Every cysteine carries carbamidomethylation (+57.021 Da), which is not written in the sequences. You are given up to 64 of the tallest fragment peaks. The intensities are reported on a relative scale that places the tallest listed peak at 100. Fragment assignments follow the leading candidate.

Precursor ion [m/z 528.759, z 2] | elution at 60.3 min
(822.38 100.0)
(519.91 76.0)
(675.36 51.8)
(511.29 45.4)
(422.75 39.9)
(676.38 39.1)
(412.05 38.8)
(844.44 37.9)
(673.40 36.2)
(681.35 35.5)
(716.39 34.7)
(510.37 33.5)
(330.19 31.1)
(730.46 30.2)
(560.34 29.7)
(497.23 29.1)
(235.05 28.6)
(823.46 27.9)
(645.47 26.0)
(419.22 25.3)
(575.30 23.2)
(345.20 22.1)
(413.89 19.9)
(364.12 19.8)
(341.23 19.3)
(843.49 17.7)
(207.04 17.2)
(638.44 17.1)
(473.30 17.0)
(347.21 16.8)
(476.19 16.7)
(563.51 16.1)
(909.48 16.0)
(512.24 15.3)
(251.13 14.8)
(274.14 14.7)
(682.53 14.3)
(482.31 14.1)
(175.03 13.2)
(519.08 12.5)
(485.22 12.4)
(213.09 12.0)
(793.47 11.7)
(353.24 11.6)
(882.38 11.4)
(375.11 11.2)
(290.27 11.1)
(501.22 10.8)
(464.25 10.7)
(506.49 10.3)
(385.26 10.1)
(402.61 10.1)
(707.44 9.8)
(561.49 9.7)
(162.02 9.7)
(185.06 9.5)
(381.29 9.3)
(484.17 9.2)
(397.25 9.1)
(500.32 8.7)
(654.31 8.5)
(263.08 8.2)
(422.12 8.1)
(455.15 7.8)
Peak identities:
  175.03 y1
  274.14 y2
  345.20 y3
  473.30 y4
  560.34 y5
  675.36 y6
  822.38 y7
  412.05 y7++
  909.48 y8
  235.05 b2
  497.23 b4
  882.38 b8
  364.12 b3-H2O
  207.04 a2
  519.91 precursor-H2O++
  561.49 y5 isotope
  823.46 y7 isotope
Assignment: FSFDSQAVR [99%]
PTMs: none
Theoretical neutral mass: 1055.5036 Da
Matched intensity: 38%
Bonds covered: 8 of 8
Protein match: Peptidase, M3 (Thimet oligopeptidase) family (MXAN_7104, Q1CWK6)
Position in protein: 323-331
Species: Myxococcus xanthus

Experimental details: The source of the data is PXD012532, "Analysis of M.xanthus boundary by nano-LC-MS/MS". The origin of the sample is Myxococcus xanthus DK 1622. Sample details: strain: DK1622; material: colony cells from interaction zone; medium: CTT agar (1.5%); pairing: wild type with wild type (non-boundary); genotype: wild type. The sample was digested using trypsin. The instrument was LTQ Orbitrap Velos, and the fragmentation method was CID. The fragment scans are low resolution (about ±0.5 m/z).